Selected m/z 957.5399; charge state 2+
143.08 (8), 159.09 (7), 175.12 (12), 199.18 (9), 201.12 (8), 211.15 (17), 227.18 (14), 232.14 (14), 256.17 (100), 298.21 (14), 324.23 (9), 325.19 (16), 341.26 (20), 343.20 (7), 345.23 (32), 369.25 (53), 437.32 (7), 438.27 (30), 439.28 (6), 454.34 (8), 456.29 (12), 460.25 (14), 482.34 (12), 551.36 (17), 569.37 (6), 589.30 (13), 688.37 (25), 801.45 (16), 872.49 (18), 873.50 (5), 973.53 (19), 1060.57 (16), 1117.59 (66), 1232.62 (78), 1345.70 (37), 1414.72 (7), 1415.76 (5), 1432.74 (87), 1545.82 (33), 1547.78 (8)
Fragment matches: 143.08 -> b2; 175.12 -> y1; 199.18 -> int. LL-CO; 201.12 -> int. LS; 227.18 -> int. LL; 232.14 -> y2; 256.17 -> b3; 298.21 -> int. ALL; 341.26 -> a4; 345.23 -> y3; 369.25 -> b4; 454.34 -> a5; 460.25 -> y4; 482.34 -> b5; 551.36 -> b6-H2O; 569.37 -> b6; 589.30 -> y5; 688.37 -> y6; 801.45 -> y7; 872.49 -> y8; 973.53 -> y9; 1060.57 -> y10; 1117.59 -> y11; 1232.62 -> y12; 1345.70 -> y13; 1414.72 -> y14-H2O; 1432.74 -> y14; 1545.82 -> y15
Match: AALLLSLDGSTAIVEDIGR [very high]
Calculated monoisotopic mass: 1913.0470 Da
Intensity explained: 85%
Cleavages seen: 17 of 18
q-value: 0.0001
Source protein: Mitochondrial-processing peptidase subunit beta (MAS1, P10507)
Protein positions: 382-400
Taxon: Saccharomyces cerevisiae

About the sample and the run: Sample from Saccharomyces cerevisiae. Sample details: material: mitochondria; genotype: wild type; method: Orbitrap Exploris 480, DDA positive mode. The proteins had been digested by trypsin. Precursors were fragmented using HCD.